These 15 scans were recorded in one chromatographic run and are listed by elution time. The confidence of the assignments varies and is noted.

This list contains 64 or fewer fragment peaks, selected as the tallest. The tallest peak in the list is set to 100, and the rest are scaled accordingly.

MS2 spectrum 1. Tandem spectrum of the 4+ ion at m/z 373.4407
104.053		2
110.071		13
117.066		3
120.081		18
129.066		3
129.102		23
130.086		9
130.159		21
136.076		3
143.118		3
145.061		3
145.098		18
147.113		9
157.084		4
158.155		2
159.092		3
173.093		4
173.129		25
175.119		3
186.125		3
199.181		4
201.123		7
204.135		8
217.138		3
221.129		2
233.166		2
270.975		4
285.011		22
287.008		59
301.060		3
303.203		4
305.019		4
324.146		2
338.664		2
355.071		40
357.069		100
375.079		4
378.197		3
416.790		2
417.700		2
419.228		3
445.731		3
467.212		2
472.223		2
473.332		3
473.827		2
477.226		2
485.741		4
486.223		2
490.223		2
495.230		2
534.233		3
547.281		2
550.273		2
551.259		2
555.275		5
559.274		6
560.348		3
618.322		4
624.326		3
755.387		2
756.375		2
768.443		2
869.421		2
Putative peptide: TASLFTNHAERDK with an M+1 precursor (confidence 0.99)
Calculated mass: 1488.7321 Da; Explained intensity: 24%; Order taken from the database: T1-A2, S3-L4, E10-D12
Peak assignments:
m/z 147.113: y1
m/z 547.281: y4
m/z 618.322: y5
m/z 755.387: y6
m/z 378.197: y6^2
m/z 869.421: y7
m/z 485.741: y8^2
m/z 559.274: y9^2
m/z 173.093: b2
m/z 129.102: y1-H2O
m/z 130.086: y1-NH3
m/z 477.226: y8-NH3^2
m/z 550.273: y9-H2O^2
m/z 145.098: a2
m/z 110.071: immonium H
m/z 120.081: immonium F

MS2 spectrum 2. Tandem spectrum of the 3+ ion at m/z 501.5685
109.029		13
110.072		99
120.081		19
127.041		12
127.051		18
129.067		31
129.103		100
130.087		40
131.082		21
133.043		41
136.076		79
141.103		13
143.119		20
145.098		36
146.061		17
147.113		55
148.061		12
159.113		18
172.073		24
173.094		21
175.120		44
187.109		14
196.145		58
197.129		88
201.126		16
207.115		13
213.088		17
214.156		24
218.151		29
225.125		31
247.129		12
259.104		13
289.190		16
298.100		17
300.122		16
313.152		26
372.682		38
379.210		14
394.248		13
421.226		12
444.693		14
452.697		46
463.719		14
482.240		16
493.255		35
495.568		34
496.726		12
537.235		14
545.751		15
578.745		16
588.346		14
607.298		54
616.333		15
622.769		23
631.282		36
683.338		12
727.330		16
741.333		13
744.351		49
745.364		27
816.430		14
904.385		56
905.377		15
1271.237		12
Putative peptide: QLGNSVC[+57.0215]HNNGFR (confidence 0.99)
Calculated mass: 1501.6844 Da; Explained intensity: 42%; Specificity: one end was not made by the enzyme; Order taken from the database: Q1-L2, G3-N4, S5-V6, G11-F12
Peak assignments:
m/z 175.120: y1
m/z 379.210: y3
m/z 493.255: y4
m/z 247.129: y4^2
m/z 607.298: y5
m/z 744.351: y6
m/z 372.682: y6^2
m/z 904.385: y7
m/z 452.697: y7^2
m/z 545.751: y9^2
m/z 631.282: y11^2
m/z 727.330: y6-NH3
m/z 537.235: y9-NH3^2
m/z 622.769: y11-NH3^2
m/z 225.125: b2-NH3
m/z 482.240: b5-H2O
m/z 741.333: b7-H2O
m/z 496.726: b9-H2O^2
m/z 214.156: a2
m/z 495.568: precursor-H2O^3
m/z 259.104: int GNS
m/z 110.072: immonium H
m/z 120.081: immonium F
m/z 133.043: immonium C(cam)

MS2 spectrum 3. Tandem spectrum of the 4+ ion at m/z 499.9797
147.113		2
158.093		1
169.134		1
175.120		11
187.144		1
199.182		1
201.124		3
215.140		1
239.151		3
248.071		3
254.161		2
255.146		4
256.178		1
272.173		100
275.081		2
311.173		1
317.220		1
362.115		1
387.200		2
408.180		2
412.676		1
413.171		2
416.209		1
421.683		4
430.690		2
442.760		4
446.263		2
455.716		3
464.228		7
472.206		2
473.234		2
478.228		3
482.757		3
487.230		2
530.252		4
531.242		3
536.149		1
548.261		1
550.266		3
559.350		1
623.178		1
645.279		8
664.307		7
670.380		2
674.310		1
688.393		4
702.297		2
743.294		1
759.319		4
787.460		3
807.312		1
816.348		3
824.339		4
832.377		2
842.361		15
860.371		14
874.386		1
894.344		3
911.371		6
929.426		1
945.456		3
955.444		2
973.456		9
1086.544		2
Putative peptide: VRC[+57.0215]NN[+0.9840]GGTIISC[+57.0215]NYDPR (confidence 0.95)
Calculated mass: 1995.8891 Da; Explained intensity: 81%; Order taken from the database: V1-R2
Peak assignments:
m/z 175.120: y1
m/z 272.173: y2
m/z 387.200: y3
m/z 550.266: y4
m/z 664.307: y5
m/z 824.339: y6
m/z 412.676: y6^2
m/z 911.371: y7
m/z 256.178: b2
m/z 416.209: b3
m/z 530.252: b4
m/z 645.279: b5
m/z 702.297: b6
m/z 759.319: b7
m/z 860.371: b8
m/z 430.690: b8^2
m/z 973.456: b9
m/z 487.230: b9^2
m/z 1086.544: b10
m/z 158.093: y1-NH3
m/z 254.161: y2-H2O
m/z 255.146: y2-NH3
m/z 807.312: y6-NH3
m/z 894.344: y7-NH3
m/z 239.151: b2-NH3
m/z 842.361: b8-H2O
m/z 421.683: b8-H2O^2
m/z 955.444: b9-H2O
m/z 478.228: b9-H2O^2
m/z 674.310: a6
m/z 832.377: a8
m/z 945.456: a9
m/z 187.144: int TI-CO
m/z 201.124: int IS
m/z 215.140: int TI
m/z 248.071: int SC[+57.0215]
m/z 275.081: int C[+57.0215]N
m/z 362.115: int SC[+57.0215]N

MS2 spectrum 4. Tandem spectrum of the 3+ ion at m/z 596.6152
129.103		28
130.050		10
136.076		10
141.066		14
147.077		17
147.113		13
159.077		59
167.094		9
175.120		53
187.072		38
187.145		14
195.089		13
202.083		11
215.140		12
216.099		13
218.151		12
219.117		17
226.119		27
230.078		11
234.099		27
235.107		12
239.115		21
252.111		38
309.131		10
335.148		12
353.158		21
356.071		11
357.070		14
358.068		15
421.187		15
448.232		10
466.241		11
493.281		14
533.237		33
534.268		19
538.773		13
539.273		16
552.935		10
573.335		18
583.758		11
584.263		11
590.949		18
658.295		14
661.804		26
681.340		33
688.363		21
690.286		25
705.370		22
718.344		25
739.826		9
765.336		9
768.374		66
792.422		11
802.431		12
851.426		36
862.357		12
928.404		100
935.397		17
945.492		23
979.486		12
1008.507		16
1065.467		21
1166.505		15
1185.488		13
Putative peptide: GGHTIGVTHC[+57.0215]SFIMDR (confidence 0.99)
Calculated mass: 1786.8243 Da; Explained intensity: 51%; Specificity: one end was not made by the enzyme; Order taken from the database: G1-H3, G6-V7, M14-D15
Peak assignments:
m/z 175.120: y1
m/z 421.187: y3
m/z 534.268: y4
m/z 681.340: y5
m/z 768.374: y6
m/z 928.404: y7
m/z 1065.467: y8
m/z 533.237: y8^2
m/z 1166.505: y9
m/z 583.758: y9^2
m/z 661.804: y11^2
m/z 718.344: y12^2
m/z 252.111: b3
m/z 353.158: b4
m/z 466.241: b5
m/z 234.099: b3-H2O
m/z 335.148: b4-H2O
m/z 448.232: b5-H2O
m/z 705.370: b8-H2O
m/z 590.949: precursor-NH3^3
m/z 167.094: int GH-CO
m/z 187.145: int TI-CO
m/z 195.089: int GH
m/z 215.140: int TI
m/z 235.107: int SF
m/z 239.115: int HT
m/z 584.263: y9^2+i

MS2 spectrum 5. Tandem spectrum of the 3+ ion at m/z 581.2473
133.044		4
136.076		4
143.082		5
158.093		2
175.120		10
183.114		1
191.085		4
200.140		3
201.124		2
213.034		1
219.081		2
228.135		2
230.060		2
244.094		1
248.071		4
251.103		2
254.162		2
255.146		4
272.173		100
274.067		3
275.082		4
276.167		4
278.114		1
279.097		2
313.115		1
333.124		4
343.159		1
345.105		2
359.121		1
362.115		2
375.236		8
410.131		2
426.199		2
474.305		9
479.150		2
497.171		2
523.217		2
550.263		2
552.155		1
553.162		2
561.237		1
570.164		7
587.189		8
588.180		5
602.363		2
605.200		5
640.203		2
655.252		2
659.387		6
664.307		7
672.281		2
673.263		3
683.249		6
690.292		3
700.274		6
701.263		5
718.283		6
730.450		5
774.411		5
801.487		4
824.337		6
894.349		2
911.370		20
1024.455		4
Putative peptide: C[+57.0215]NN[+0.9840]GGTIISC[+57.0215]NYDPR (confidence 0.95)
Calculated mass: 1740.7196 Da; Explained intensity: 65%; Order taken from the database: C1-N2, N3-T6, Y12-D13
Peak assignments:
m/z 175.120: y1
m/z 272.173: y2
m/z 550.263: y4
m/z 664.307: y5
m/z 824.337: y6
m/z 911.370: y7
m/z 1024.455: y8
m/z 275.082: b2
m/z 605.200: b6
m/z 718.283: b7
m/z 158.093: y1-NH3
m/z 254.162: y2-H2O
m/z 255.146: y2-NH3
m/z 894.349: y7-NH3
m/z 587.189: b6-H2O
m/z 700.274: b7-H2O
m/z 701.263: b7-NH3
m/z 133.044: a1
m/z 362.115: a3
m/z 690.292: a7
m/z 183.114: int IS-H2O
m/z 201.124: int IS
m/z 230.060: int SC[+57.0215]-H2O
m/z 248.071: int SC[+57.0215]
m/z 251.103: int YD-CO
m/z 278.114: int NY
m/z 279.097: int YD
m/z 136.076: immonium Y

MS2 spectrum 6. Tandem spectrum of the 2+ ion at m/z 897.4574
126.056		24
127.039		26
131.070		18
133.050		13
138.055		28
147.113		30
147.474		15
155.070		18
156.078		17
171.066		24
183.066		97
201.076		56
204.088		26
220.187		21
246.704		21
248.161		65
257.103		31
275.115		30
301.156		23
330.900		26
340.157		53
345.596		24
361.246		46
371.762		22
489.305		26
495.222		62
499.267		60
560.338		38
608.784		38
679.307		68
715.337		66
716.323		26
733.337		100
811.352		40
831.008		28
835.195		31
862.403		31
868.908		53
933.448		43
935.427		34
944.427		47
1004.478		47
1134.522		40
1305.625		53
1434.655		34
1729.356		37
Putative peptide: RVQDTDFAAETAQLTK (confidence 0.99)
Calculated mass: 1792.8955 Da; Explained intensity: 31%; Specificity: one end was not made by the enzyme; Order taken from the database: R1-D4, T5-D6, E10-T11
Peak assignments:
m/z 147.113: y1
m/z 248.161: y2
m/z 361.246: y3
m/z 489.305: y4
m/z 560.338: y5
m/z 499.267: b4
m/z 715.337: b6
m/z 862.403: b7
m/z 933.448: b8
m/z 1004.478: b9
m/z 1305.625: b12
m/z 608.784: b11-H2O^2

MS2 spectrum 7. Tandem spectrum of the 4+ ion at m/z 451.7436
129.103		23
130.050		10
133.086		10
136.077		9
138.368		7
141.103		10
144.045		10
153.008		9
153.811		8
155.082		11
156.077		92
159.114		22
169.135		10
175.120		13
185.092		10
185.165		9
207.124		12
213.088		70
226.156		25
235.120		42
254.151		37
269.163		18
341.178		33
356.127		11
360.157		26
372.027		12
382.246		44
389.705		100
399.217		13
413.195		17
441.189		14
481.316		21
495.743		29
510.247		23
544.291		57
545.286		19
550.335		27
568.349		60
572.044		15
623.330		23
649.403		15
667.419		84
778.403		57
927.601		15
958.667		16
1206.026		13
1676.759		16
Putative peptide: KPGVVSVFPDPHFQLH (confidence 0.99)
Calculated mass: 1802.9468 Da; Explained intensity: 77%; Specificity: one end was not made by the enzyme; Order taken from the database: K1-P2, G3-V4, P9-D10, F13-Q14
Peak assignments:
m/z 156.077: y1
m/z 269.163: y2
m/z 544.291: y4
m/z 341.178: y5^2
m/z 778.403: y6
m/z 389.705: y6^2
m/z 495.743: y8^2
m/z 226.156: b2
m/z 382.246: b4
m/z 481.316: b5
m/z 568.349: b6
m/z 667.419: b7
m/z 133.086: b3-H2O^2
m/z 550.335: b6-H2O
m/z 649.403: b7-H2O
m/z 155.082: int PG
m/z 185.092: int PD-CO
m/z 207.124: int PH-CO
m/z 213.088: int PD
m/z 235.120: int PH
m/z 254.151: int PGV
m/z 360.157: int FPD
m/z 413.195: int HFQ
m/z 510.247: int PHFQ
m/z 623.330: int PHFQL

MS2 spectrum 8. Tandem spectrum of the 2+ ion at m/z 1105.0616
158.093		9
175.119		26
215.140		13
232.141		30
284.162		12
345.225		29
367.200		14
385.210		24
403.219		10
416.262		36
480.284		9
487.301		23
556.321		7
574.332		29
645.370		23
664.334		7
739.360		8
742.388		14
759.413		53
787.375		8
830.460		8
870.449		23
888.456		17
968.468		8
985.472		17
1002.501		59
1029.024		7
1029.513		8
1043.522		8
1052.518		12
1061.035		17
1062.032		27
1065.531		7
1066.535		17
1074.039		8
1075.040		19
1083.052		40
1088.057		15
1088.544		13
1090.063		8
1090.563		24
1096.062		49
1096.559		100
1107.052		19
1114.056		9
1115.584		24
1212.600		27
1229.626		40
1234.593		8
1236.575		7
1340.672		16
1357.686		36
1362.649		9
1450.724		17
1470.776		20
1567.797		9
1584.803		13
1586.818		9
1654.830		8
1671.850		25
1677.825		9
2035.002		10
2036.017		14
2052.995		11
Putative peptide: no confident match

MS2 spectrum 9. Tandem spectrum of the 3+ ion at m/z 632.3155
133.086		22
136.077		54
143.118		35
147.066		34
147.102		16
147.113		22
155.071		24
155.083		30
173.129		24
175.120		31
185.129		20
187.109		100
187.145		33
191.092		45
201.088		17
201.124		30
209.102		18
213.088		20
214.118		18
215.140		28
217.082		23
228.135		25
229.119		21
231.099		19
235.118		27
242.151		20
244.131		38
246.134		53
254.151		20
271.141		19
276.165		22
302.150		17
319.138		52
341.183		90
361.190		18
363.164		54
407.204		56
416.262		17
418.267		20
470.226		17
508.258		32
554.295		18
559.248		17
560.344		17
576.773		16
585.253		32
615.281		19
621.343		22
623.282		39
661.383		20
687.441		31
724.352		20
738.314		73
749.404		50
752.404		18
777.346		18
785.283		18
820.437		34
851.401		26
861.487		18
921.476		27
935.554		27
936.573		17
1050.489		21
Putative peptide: AVTVNSVAPGFIDTDMTR with an M+1 precursor (confidence 0.85)
Calculated mass: 1892.9302 Da; Explained intensity: 18%; Order taken from the database: A1-A8, P9-F11, T14-D15
Peak assignments:
m/z 175.120: y1
m/z 276.165: y2
m/z 407.204: y3
m/z 623.282: y5
m/z 738.314: y6
m/z 851.401: y7
m/z 576.773: y10^2
m/z 254.151: b3-H2O
m/z 554.295: b6-H2O
m/z 143.118: a2

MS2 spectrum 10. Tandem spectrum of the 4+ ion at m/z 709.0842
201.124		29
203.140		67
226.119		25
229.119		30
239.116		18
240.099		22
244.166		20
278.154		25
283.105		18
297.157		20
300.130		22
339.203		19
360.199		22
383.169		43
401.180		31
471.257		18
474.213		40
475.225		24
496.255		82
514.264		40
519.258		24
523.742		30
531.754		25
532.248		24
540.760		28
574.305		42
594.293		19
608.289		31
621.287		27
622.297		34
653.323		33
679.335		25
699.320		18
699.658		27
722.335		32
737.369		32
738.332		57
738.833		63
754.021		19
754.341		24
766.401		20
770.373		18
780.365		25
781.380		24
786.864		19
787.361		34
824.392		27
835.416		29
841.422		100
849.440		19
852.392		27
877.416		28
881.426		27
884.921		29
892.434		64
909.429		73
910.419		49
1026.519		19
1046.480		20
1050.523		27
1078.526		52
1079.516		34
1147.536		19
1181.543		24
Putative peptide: RAMDFTLGWHMEPITHGDYPQAMK with an M+1 precursor (confidence 0.99)
Calculated mass: 2831.2982 Da; Explained intensity: 44%; Order taken from the database: R1-D4, M11-E12, P20-A22, M23-K24
Peak assignments:
m/z 278.154: y2
m/z 574.305: y5
m/z 737.369: y6
m/z 852.392: y7
m/z 909.429: y8
m/z 1046.480: y9
m/z 523.742: y9^2
m/z 1147.536: y10
m/z 679.335: y12^2
m/z 474.213: b4
m/z 621.287: b5
m/z 722.335: b6
m/z 835.416: b7
m/z 892.434: b8
m/z 1078.526: b9
m/z 608.289: b10^2
m/z 738.332: b12^2
m/z 786.864: b13^2
m/z 699.320: b18^3
m/z 622.297: y11-NH3^2
m/z 884.921: b15-H2O^2
m/z 1050.523: a9
m/z 297.157: int PQA
m/z 699.658: b18^3+i
m/z 738.833: b12^2+i
m/z 787.361: b13^2+i

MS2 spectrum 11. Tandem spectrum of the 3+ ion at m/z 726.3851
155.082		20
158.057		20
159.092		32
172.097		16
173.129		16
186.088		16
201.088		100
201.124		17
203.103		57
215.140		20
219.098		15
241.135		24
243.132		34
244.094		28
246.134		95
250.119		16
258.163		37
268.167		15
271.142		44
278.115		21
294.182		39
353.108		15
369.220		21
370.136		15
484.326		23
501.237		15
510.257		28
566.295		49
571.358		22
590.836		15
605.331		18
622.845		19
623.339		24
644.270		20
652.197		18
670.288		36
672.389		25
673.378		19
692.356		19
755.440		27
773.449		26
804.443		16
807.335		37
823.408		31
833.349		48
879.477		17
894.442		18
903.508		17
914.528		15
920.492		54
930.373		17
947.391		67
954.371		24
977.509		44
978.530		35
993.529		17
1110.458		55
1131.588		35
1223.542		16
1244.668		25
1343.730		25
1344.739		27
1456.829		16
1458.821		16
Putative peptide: RITLSTTM[+15.9949]GPGLVIDQGSLEA with an M+2 precursor (confidence 0.98)
Calculated mass: 2174.1253 Da; Explained intensity: 29%; Order taken from the database: R1-L4, P10-G11, D15-L19, E20-A21
Peak assignments:
m/z 219.098: y2
m/z 484.326: b4
m/z 571.358: b5
m/z 773.449: b7
m/z 920.492: b8
m/z 977.509: b9
m/z 1131.588: b11
m/z 566.295: b11^2
m/z 1244.668: b12
m/z 622.845: b12^2
m/z 1343.730: b13
m/z 1456.829: b14
m/z 201.088: y2-H2O
m/z 755.440: b7-H2O
m/z 268.167: int PGL
m/z 1344.739: b13+i

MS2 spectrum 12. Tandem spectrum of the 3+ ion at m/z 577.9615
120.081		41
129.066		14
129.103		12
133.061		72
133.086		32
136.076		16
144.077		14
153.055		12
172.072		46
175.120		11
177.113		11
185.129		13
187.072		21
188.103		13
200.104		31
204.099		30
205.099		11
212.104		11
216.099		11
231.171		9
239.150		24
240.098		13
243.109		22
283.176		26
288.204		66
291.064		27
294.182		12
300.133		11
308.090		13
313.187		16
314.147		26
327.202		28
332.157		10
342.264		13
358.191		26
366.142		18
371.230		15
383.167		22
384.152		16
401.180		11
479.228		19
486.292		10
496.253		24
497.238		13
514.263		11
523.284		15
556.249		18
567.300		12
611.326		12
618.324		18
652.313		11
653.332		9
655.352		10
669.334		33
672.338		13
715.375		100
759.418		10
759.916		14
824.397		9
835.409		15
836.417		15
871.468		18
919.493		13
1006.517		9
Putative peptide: AHTLGLTQPN[+0.9840]STEPHK (confidence 0.20); GAQGSTLFC[+57.0215]KAHGGGKR (confidence 0.10); AHTLGLTQ[+0.9840]PNSTEPHK (confidence 0.10)
Peak assignments, assuming the first:
m/z 611.326: y5
m/z 919.493: b9
m/z 129.103: y1-H2O

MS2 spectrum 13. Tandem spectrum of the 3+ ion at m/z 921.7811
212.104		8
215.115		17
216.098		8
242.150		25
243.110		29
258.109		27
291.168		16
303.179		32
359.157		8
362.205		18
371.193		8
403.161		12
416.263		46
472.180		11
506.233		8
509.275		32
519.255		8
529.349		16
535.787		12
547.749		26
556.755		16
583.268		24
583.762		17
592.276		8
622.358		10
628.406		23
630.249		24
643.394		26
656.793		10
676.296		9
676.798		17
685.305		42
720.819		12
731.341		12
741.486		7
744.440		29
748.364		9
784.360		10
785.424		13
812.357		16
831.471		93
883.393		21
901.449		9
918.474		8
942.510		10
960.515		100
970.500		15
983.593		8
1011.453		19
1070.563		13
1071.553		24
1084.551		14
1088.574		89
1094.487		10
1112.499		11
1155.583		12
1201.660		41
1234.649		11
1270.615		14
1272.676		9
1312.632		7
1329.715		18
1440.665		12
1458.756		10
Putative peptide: QYQSQILGLMNSQDANGQYIFAGSK with an M+2 precursor (confidence 0.80); QYQSQILGLMN[+0.9840]SQDANGQYIFAGSK with an M+1 precursor (confidence 0.05)
Peak assignments, assuming the first:
m/z 291.168: y3
m/z 362.205: y4
m/z 509.275: y5
m/z 622.358: y6
m/z 785.424: y7
m/z 970.500: y9
m/z 1084.551: y10
m/z 1155.583: y11
m/z 1270.615: y12
m/z 748.364: b6
m/z 918.474: b8
m/z 403.161: b3-NH3
m/z 731.341: b6-NH3
m/z 901.449: b8-NH3

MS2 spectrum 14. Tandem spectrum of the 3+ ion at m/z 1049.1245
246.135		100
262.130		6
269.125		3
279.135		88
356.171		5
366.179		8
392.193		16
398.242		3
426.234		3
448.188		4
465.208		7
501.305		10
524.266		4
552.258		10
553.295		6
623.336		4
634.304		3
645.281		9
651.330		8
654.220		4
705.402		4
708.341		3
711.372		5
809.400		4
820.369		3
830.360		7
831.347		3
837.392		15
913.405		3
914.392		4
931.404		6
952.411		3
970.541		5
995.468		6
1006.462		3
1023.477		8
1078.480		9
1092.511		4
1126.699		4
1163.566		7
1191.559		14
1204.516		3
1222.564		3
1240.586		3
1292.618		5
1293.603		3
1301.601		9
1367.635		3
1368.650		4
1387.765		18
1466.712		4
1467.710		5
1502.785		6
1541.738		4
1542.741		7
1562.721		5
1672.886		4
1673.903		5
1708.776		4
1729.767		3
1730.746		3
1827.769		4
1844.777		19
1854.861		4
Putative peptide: VRC[+57.0215]NN[+0.9840]GQTFITC[+57.0215]NYDPPGNWVGEWPY (confidence 0.75); VRC[+57.0215]N[+0.9840]NGQTFITC[+57.0215]NYDPPGNWVGEWPY (confidence 0.10)
Peak assignments, assuming the first:
m/z 279.135: y2
m/z 1301.601: y11
m/z 645.281: b5
m/z 830.360: b7
m/z 931.404: b8
m/z 1078.480: b9
m/z 1191.559: b10
m/z 1292.618: b11
m/z 1729.767: b14
m/z 1844.777: b15
m/z 913.405: b8-H2O
m/z 914.392: b8-NH3
m/z 1827.769: b15-NH3
m/z 1163.566: a10
m/z 269.125: int PGN
m/z 366.179: int PPGN
m/z 552.258: int PPGNW
m/z 651.330: int PPGNWV

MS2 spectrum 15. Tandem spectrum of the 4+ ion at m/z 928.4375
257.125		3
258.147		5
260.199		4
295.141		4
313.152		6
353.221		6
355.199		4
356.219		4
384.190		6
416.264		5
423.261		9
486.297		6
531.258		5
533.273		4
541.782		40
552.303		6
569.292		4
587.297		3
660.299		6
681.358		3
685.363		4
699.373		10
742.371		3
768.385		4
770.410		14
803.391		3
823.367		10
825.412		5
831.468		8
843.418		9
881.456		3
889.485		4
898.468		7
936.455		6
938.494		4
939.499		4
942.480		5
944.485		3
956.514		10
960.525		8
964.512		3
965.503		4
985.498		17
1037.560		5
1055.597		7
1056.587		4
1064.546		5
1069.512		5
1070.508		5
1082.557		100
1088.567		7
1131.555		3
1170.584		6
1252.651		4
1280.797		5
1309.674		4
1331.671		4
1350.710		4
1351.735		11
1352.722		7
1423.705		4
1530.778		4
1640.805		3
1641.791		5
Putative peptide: GISLSEQQLVDC[+57.0215]AGAFNNYGC[+57.0215]NGGLPSQAFEYIK with an M+3 precursor (confidence 0.80); GISLSEQQLVDC[+57.0215]AGAFNNYGC[+57.0215]N[+0.9840]GGLPSQAFEYIK with an M+2 precursor (confidence 0.10)
Peak assignments, assuming the first:
m/z 260.199: y2
m/z 423.261: y3
m/z 552.303: y4
m/z 699.373: y5
m/z 770.410: y6
m/z 898.468: y7
m/z 985.498: y8
m/z 1082.557: y9
m/z 541.782: y9^2
m/z 1252.651: y11
m/z 1309.674: y12
m/z 1423.705: y13
m/z 1640.805: y15
m/z 258.147: b3
m/z 587.297: b6
m/z 843.418: b8
m/z 956.514: b9
m/z 1170.584: b11
m/z 681.358: y5-H2O
m/z 881.456: y7-NH3
m/z 1064.546: y9-H2O
m/z 533.273: y9-NH3^2
m/z 353.221: b4-H2O
m/z 569.292: b6-H2O
m/z 825.412: b8-H2O
m/z 938.494: b9-H2O
m/z 1037.560: b10-H2O
m/z 257.125: int QQ
m/z 295.141: int PSQ-H2O
m/z 313.152: int PSQ
m/z 355.199: int GLPS
m/z 384.190: int PSQA
m/z 531.258: int PSQAF
m/z 660.299: int PSQAFE
m/z 939.499: b9-H2O+i

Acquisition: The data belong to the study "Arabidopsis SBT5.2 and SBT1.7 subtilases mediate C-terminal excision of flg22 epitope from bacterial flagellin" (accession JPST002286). Apoplastic fluid or o-chlorophenol-extracted culture medium proteins (or gel pieces) reduced with TCEP, alkylated, Lys-C/trypsin digested, C18 desalted; flagellin digests extracted without trypsin. Nano-LC C18, Q Exactive DDA, HCD top10. Sample details: organism: Arabidopsis thaliana; strain: Columbia; material: submerged culture medium; genotype: wild type; medium: B5 liquid medium with 1% sucrose; extract: Lys-C/trypsin digest. Digestion: trypsin. The fragmentation method was HCD, and the measurements were made on Q Exactive.